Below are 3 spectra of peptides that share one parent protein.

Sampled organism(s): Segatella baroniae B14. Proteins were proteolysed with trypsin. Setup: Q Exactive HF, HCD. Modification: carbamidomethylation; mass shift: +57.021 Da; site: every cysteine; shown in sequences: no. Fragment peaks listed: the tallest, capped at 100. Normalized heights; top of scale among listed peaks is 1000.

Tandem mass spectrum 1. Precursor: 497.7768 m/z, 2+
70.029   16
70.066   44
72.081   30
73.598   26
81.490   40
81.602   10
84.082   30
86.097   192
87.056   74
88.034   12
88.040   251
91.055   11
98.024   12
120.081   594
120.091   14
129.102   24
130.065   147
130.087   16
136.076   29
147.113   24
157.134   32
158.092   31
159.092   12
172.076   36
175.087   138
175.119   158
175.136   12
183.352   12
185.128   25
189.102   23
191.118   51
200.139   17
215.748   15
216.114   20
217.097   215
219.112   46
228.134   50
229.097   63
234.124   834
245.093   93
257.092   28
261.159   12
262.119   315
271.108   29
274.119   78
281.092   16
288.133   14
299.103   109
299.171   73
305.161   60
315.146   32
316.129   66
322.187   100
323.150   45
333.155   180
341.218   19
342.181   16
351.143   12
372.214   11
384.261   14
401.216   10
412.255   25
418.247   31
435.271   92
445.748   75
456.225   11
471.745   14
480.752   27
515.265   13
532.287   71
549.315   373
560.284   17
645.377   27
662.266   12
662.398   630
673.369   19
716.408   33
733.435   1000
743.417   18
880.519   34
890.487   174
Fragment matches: y1 175.119, y2 322.187, y3 435.271, y4 549.315, y5 662.398, y6 733.435, b2 262.119, b3 333.155, b5 560.284, b6 673.369, y1-17 158.092, y3-17 418.247, y4-17 532.287, y5-17 645.377, y6-17 716.408, b2-17 245.093, b3-18 315.146, b3-17 316.129, a1 87.056, a2 234.124, a3 305.161, int(AL-28) 157.134, int(AL) 185.128, int(FA-28) 191.118, int(LN-28) 200.139, int(FA) 219.112, int(LN) 228.134, int(LF) 261.159, int(ALN) 299.171, int(LNL) 341.218, int(ALNL) 412.255, Imm-L/I 86.097, Imm-F 120.081
Assignment: NFALNLFR - very high

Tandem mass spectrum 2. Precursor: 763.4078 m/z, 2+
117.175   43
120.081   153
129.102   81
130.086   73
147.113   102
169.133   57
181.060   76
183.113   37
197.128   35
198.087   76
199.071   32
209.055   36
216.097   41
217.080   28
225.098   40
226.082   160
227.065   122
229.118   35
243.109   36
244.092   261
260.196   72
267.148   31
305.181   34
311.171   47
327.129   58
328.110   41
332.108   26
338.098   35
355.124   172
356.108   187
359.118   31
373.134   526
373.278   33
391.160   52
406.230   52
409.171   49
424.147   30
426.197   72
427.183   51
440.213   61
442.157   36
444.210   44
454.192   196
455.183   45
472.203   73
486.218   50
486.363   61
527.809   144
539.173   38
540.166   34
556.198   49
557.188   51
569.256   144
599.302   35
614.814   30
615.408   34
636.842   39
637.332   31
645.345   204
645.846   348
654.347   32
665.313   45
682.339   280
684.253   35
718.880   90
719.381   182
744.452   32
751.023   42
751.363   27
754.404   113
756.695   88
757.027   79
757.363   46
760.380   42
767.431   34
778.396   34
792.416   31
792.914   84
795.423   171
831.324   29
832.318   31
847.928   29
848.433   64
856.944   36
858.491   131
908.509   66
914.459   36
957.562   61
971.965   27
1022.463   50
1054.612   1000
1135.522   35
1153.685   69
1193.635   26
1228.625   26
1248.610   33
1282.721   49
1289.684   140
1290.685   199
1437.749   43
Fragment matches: y1 147.113, y2 260.196, y3 373.278, y4 486.363, y5 615.408, y6 744.452, y7 858.491, y8 957.562, y9 1054.612, y9^2 527.809, y10 1153.685, y11 1282.721, b2 244.092, b3 373.134, b4 472.203, b5 569.256, y1-18 129.102, y1-17 130.086, b2-18 226.082, b2-17 227.065, b3-18 355.124, b3-17 356.108, b4-18 454.192, b10-18 1135.522, b11-18 1248.610, a2 216.097, a4 444.210, prec-18^2 754.404, int(VP-28) 169.133, int(VP) 197.128, int(EV) 229.118, int(PVN) 311.171, int(PVNE) 440.213, int(NEEL) 486.218, int(PVNEEL) 682.339
Assignment: QDEVPVNEELILK - very high

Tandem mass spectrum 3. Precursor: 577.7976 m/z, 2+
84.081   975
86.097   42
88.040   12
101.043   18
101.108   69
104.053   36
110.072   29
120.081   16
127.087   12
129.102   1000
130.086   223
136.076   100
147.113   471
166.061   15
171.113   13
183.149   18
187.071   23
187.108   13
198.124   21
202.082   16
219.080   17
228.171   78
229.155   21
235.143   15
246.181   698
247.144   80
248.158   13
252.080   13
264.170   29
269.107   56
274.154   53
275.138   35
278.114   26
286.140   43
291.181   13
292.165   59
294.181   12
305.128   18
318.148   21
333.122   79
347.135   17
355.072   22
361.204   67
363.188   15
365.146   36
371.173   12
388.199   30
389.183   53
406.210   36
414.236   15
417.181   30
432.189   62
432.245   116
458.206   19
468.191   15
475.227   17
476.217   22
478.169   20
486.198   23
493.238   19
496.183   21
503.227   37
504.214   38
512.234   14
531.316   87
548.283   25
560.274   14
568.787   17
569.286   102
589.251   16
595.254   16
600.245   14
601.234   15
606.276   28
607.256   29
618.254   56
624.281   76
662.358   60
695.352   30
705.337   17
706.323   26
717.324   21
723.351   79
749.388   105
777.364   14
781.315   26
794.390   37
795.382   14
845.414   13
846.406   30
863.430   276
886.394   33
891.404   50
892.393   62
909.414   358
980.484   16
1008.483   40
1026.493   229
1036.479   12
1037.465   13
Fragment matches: y1 147.113, y2 246.181, y4 432.245, y5 531.316, y6 662.358, y7 749.388, y8 863.430, y9 1026.493, b2 292.165, b3 406.210, b4 493.238, b5 624.281, b6 723.351, b7 794.390, b8 909.414, b9 1008.483, y1-18 129.102, y1-17 130.086, y2-18 228.171, y2-17 229.155, y4-18 414.236, y8-18 845.414, y8-17 846.406, b2-18 274.154, b2-17 275.138, b3-18 388.199, b3-17 389.183, b4-18 475.227, b4-17 476.217, b5-18 606.276, b5-17 607.256, b6-18 705.337, b6-17 706.323, b7-17 777.364, b8-18 891.404, b8-17 892.393, a1 101.108, a2 264.170, a6 695.352, a9 980.484, prec-18^2 568.787, prec-17^2 569.286, int(VA) 171.113, int(AD) 187.071, int(NS) 202.082, int(SM) 219.080, int(YN) 278.114, int(VAD) 286.140, int(SMV) 318.148, int(NSM) 333.122, int(YNS-18) 347.135, int(YNS) 365.146, int(MVAD) 417.181, int(NSMV) 432.189, int(YNSM) 496.183, Imm-K-17 84.081, Imm-D 88.040, Imm-M 104.053, Imm-Y 136.076
Assignment: KYNSMVADVK - very high

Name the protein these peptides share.
beta-galactosidase (PBR_1965, D8DWD5).

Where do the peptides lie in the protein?
QDEVPVNEELILK (335-347), KYNSMVADVK (516-525), NFALNLFR (564-571).

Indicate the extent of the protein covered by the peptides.
Residues covered: 31; residues in the protein: 572; coverage: 5%.